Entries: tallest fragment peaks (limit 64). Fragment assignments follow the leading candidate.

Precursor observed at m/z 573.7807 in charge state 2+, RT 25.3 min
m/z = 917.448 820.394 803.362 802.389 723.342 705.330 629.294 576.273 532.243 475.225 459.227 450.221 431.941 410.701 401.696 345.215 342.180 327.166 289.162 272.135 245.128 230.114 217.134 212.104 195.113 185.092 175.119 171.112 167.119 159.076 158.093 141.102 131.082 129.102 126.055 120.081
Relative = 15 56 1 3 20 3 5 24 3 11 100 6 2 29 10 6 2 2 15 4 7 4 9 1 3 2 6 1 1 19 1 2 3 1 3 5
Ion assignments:
- y1 +R, 175.119
- y2 +N, 289.162
- y4 +GE, 475.225
- y5 +T, 576.273
- y6 +F, 723.342
- y7 +P, 820.394
- y7²⁺, 410.701
- y8 +P, 917.448
- y8²⁺, 459.227
- b2 +TG, 159.076
- b3 +A, 230.114
- b4 +P, 327.166
- y1-NH3, 158.093
- y2-NH3, 272.135
- y6-H2O, 705.330
- y7-H2O, 802.389
- y7-NH3, 803.362
- y7-H2O²⁺, 401.696
- y8-H2O²⁺, 450.221
- b3-H2O, 212.104
- a2, 131.082
- internal PP-CO, 167.119
- internal PP, 195.113
- internal PF-CO, 217.134
- internal PF, 245.128
- internal PPF, 342.180
- internal PFTGE, 532.243
- internal PPFTGE, 629.294
- immonium F, 120.081
Top candidate: TGAPPFTGENR
Confidence: high, 99%
Molecular formula: C49H75N15O17
Mass error: +0.3 ppm
From protein: Ribosomal protein S6 kinase beta-1 (RPS6KB1, P23443)
Location: 288-298
Organism: Homo sapiens
Precursor neutral mass: 1145.547 Da
Order not fixed by the main ion series: T1-G2, G8-E9

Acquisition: Derived from Homo sapiens. Dissociation method: HCD.